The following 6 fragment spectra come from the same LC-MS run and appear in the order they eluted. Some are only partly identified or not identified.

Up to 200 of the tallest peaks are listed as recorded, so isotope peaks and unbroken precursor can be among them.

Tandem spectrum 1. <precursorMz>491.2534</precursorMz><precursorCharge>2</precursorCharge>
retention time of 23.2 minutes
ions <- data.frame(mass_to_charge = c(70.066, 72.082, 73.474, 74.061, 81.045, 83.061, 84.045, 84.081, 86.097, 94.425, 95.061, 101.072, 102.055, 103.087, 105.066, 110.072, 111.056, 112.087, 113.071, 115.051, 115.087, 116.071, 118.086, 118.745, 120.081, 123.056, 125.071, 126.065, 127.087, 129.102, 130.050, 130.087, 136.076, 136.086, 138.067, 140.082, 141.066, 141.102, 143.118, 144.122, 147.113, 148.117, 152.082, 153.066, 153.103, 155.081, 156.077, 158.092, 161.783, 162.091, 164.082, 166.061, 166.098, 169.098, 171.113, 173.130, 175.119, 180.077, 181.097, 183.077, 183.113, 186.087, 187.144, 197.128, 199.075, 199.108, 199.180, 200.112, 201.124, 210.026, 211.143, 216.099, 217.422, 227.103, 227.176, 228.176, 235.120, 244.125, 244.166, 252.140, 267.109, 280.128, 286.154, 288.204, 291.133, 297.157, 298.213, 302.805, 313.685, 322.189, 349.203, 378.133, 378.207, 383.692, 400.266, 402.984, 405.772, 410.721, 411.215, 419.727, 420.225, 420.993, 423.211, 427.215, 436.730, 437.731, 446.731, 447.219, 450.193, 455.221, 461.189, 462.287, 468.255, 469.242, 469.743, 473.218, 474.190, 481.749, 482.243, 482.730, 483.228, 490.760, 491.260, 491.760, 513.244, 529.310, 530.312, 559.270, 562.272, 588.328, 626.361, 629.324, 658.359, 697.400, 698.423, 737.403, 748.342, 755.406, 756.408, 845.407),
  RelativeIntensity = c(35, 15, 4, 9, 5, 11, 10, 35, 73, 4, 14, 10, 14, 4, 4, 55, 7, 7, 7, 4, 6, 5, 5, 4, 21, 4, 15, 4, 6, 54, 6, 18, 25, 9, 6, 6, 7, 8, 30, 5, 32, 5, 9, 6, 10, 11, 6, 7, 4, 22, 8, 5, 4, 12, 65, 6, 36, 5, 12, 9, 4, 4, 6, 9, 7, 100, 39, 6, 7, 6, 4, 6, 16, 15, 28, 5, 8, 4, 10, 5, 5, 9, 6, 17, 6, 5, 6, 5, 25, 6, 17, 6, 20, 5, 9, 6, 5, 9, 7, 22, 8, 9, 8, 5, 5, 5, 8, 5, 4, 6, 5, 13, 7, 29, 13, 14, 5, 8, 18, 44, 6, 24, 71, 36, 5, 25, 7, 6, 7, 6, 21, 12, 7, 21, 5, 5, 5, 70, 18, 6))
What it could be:
* EPEPLSPGR, speculative, 25%
Marked peaks:
y1	175.119
y5	529.310
y6	626.361
y6 2+	313.685
y7	755.406
y7 2+	378.207
b2	227.103
y1-NH3	158.092
a1	102.055
a2	199.108
imm(P)	70.066
imm(E-H2O)	84.045
imm(L/I)	86.097
imm(R-NH3)	112.087
a2 isotope	200.112
y5 isotope	530.312
y7 isotope	756.408

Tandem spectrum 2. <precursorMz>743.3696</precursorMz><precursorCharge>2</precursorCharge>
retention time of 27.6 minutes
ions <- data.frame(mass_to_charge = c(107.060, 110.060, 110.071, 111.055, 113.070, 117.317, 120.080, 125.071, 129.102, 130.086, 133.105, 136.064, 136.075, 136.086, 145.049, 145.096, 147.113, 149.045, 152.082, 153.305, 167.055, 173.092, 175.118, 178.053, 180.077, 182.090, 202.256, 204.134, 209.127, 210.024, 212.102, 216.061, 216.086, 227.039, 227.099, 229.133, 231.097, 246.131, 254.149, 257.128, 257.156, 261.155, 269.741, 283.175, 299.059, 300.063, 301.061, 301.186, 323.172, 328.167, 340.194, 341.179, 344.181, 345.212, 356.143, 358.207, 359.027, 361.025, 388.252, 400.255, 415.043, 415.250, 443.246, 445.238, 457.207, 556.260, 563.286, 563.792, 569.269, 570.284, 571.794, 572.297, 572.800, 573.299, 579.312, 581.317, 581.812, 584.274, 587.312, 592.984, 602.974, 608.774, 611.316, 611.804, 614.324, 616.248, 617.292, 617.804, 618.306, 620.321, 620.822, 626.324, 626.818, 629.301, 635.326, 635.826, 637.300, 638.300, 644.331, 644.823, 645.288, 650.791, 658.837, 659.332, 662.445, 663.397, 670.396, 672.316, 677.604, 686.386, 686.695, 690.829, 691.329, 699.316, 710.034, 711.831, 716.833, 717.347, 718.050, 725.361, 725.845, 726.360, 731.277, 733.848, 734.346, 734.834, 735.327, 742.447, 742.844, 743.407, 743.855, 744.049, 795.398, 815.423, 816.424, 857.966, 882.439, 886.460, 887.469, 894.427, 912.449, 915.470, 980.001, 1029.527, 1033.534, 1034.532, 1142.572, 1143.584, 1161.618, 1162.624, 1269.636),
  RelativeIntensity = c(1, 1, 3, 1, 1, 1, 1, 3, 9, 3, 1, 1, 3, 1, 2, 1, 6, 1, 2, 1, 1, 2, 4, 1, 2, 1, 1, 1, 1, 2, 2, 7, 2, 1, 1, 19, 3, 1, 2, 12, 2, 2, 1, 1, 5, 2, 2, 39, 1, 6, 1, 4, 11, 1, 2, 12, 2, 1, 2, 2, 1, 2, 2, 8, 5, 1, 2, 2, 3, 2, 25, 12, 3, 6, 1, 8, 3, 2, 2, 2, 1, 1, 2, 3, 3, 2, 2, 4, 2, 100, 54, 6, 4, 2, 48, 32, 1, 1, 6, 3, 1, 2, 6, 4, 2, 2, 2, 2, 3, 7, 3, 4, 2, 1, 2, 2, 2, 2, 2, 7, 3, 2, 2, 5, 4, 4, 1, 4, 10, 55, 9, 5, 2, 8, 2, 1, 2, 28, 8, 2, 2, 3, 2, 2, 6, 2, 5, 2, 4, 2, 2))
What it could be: unidentified

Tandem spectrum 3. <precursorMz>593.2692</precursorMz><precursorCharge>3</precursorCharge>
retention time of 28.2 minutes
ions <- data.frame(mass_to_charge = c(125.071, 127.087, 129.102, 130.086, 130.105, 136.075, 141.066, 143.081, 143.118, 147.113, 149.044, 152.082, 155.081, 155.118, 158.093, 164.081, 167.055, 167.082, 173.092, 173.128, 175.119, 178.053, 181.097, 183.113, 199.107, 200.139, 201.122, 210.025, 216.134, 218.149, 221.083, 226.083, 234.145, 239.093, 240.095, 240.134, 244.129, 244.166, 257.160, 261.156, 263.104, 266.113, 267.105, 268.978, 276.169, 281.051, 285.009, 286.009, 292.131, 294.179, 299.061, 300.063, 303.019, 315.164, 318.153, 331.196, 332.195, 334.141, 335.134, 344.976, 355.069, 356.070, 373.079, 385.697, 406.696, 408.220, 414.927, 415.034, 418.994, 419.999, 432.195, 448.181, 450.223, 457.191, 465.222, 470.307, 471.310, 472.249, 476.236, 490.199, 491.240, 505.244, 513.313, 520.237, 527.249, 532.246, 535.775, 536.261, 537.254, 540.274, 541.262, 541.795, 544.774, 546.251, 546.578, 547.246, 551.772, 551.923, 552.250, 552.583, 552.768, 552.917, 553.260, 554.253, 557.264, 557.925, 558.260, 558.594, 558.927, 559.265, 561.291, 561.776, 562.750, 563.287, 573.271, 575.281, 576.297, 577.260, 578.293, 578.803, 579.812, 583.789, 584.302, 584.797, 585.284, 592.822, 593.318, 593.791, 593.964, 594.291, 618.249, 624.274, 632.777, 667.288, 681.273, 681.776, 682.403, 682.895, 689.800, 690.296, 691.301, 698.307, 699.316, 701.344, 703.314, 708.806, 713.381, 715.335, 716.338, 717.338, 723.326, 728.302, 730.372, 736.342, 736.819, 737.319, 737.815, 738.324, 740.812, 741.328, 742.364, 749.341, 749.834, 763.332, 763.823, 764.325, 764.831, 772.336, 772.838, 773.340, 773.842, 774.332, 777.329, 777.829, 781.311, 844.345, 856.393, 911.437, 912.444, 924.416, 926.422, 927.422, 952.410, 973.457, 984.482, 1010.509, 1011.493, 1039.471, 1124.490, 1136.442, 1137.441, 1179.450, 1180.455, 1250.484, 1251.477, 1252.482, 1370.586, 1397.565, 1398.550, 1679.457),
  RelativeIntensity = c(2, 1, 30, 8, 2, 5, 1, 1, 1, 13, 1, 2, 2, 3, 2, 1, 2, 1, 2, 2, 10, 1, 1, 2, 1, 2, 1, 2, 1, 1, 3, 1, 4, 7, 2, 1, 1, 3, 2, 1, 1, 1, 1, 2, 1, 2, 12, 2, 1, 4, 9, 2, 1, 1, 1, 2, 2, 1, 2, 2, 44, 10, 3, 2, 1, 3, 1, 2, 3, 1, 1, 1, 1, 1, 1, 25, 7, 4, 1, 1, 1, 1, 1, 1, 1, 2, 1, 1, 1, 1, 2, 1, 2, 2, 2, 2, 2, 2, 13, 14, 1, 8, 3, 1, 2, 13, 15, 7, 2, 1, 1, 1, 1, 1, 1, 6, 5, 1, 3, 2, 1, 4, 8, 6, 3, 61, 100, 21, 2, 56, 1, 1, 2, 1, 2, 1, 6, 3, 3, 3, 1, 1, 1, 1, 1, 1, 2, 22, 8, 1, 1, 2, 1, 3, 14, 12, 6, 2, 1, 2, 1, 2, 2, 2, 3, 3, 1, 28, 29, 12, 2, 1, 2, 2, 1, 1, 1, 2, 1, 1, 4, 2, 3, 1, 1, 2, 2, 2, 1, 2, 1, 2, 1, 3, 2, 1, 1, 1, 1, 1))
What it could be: unidentified

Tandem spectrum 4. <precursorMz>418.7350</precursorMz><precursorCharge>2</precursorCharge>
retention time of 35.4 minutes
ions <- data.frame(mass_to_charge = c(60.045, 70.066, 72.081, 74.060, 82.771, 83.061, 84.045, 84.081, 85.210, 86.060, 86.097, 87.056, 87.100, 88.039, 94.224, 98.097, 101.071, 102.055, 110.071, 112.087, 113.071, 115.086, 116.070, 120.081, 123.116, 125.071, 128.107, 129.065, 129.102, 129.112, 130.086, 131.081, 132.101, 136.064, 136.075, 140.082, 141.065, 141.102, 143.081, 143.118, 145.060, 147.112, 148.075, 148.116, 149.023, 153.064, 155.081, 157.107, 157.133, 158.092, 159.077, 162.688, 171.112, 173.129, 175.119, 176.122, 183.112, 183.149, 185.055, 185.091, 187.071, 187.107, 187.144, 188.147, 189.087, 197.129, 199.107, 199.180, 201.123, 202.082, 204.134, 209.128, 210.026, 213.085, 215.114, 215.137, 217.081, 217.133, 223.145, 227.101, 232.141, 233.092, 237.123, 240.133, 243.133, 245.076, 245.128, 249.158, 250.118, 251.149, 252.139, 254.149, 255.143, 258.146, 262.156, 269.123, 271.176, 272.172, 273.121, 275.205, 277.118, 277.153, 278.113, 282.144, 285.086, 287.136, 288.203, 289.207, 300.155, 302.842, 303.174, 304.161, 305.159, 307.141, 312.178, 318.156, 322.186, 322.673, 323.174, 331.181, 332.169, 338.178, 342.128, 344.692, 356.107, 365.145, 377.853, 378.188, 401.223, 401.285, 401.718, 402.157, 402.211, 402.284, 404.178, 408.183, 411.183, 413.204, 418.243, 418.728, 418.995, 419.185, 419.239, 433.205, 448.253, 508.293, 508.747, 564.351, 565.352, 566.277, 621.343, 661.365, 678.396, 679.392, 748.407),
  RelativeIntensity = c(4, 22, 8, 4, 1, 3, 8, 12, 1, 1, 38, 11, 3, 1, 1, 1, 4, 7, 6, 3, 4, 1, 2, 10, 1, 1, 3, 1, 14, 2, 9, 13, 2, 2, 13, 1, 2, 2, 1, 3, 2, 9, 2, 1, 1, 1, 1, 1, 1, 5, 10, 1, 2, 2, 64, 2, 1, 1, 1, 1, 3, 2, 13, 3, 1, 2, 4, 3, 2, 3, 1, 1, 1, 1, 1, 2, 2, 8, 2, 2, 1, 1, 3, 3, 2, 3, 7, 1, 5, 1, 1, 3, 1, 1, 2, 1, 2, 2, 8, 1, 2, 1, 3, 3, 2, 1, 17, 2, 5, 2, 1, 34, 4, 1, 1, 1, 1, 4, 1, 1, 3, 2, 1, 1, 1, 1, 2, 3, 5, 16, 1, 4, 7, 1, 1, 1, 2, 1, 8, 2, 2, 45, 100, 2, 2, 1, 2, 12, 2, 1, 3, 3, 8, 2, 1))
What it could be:
* ASNYIIR, tentative, 60%
Marked peaks:
y1	175.119
y2	288.203
y3	401.285
y4	564.351
y5	678.396
b2	159.077
b3	273.121
y1-H2O	157.107
y1-NH3	158.092
y2-NH3	271.176
y5-NH3	661.365
y6-NH3	748.407
b2-H2O	141.065
a2	131.081
a3	245.128
internal-SNY	365.145
imm(S)	60.045
imm(L/I)	86.097
imm(N)	87.056
imm(R-NH3)	112.087
imm(R)	129.112
imm(Y)	136.075
imm(L/I) isotope	87.100
y1 isotope	176.122
y2 isotope	289.207
y4 isotope	565.352

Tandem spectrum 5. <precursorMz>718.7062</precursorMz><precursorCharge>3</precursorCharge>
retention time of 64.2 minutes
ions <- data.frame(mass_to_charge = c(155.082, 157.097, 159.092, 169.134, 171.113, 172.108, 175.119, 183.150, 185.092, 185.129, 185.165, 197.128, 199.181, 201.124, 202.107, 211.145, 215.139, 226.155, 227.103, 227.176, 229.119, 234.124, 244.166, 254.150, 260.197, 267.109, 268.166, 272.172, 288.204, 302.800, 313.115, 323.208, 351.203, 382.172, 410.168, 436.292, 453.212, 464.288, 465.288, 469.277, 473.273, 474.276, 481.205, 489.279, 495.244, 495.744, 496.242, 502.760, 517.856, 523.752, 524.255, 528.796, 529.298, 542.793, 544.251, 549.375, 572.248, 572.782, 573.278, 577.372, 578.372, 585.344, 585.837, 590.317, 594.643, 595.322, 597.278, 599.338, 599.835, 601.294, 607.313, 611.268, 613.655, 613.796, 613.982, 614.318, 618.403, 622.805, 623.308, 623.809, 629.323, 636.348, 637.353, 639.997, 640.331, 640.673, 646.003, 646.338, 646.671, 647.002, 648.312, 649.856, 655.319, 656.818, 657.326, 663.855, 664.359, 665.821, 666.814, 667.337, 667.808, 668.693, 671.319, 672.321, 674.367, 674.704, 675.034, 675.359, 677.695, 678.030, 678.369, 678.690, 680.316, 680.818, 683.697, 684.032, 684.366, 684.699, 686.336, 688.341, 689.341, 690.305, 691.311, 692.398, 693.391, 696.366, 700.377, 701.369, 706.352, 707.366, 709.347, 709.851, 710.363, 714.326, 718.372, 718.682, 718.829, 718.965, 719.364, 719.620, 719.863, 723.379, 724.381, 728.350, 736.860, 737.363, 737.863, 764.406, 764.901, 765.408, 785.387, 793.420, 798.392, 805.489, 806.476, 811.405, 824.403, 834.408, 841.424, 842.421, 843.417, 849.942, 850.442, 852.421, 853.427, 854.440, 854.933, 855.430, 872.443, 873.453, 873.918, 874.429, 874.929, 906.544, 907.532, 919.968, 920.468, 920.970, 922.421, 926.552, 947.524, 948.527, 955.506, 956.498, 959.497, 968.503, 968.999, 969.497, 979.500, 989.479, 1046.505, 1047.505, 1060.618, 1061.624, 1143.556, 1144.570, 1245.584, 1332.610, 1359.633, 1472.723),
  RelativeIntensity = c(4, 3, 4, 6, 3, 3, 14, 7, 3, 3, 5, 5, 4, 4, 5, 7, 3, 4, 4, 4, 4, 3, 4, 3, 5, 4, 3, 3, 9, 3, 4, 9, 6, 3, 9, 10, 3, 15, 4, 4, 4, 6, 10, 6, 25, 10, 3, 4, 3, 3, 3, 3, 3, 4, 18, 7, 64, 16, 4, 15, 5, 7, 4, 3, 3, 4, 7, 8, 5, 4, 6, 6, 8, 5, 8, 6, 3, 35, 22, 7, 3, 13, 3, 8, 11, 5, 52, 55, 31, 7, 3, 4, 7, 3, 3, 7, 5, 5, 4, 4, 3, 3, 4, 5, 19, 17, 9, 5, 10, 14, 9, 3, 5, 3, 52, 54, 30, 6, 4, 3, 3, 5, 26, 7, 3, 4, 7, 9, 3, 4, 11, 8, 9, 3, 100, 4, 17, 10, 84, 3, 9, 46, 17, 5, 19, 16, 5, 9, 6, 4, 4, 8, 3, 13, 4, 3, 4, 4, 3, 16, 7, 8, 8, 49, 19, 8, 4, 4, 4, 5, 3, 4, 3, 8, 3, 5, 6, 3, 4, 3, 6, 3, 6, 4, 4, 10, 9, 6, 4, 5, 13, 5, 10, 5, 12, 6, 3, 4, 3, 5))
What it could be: unidentified

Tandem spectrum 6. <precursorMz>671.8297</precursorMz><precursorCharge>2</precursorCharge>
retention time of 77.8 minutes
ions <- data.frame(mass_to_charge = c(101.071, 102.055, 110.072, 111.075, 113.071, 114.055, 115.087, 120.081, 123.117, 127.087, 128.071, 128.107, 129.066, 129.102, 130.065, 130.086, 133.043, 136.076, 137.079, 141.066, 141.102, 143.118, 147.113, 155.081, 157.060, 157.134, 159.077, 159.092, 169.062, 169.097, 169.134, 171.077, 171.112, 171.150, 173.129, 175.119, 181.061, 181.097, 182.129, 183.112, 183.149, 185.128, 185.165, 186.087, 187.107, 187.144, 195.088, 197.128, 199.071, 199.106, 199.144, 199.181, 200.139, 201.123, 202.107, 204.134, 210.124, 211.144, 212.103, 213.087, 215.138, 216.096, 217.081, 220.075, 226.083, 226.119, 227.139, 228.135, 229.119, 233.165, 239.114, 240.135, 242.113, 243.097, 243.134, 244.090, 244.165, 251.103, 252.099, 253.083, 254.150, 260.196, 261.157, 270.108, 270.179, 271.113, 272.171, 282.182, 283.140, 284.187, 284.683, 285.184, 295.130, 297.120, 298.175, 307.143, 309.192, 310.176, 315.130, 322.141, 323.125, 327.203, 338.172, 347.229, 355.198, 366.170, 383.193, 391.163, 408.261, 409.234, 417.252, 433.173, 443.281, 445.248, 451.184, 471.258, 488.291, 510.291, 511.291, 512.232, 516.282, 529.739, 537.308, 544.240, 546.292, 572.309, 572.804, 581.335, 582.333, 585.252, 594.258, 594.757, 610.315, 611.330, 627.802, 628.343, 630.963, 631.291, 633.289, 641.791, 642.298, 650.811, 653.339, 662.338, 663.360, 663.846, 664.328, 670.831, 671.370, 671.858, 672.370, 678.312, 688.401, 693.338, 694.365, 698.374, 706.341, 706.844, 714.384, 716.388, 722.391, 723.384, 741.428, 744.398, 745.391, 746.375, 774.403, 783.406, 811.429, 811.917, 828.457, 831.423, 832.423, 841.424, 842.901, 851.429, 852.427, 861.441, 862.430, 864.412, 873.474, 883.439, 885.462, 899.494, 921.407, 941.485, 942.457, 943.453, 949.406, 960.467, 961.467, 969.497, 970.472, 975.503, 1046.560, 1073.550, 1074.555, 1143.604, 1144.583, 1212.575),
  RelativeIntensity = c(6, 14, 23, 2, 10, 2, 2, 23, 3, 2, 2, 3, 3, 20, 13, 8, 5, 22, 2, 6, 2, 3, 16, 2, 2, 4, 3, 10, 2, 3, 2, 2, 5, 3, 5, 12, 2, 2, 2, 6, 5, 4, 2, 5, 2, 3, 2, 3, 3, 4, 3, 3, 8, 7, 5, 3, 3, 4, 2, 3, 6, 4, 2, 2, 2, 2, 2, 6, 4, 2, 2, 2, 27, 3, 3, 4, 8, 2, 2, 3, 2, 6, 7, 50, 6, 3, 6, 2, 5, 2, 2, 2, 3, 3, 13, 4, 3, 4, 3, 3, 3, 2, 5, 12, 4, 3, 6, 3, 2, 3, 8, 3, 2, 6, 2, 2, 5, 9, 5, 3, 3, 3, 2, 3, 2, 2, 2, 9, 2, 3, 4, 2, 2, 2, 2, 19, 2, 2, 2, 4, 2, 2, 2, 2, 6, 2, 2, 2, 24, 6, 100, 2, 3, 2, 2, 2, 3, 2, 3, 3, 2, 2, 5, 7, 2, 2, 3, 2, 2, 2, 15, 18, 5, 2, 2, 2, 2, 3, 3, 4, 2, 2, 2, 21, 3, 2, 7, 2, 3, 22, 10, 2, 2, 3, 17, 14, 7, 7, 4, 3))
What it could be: no confident match

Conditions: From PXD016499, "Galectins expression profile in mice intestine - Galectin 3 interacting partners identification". Organism(s): Mus musculus. The study asks whether glycolipid- and galectin-driven (GL-Lect) endocytosis operates in mouse intestinal enterocytes. Galectins in jejunum enterocyte lysates were enriched with lactose beads and identified by MS. His-tagged galectin-3 bound to jejunum (versus PBS alone) was pulled down with Ni-NTA to identify its binding partners. The sample: strain: C57BL/6; material: jejunum enterocytes. Proteins were cut into peptides with trypsin. MS/MS fragmentation: HCD.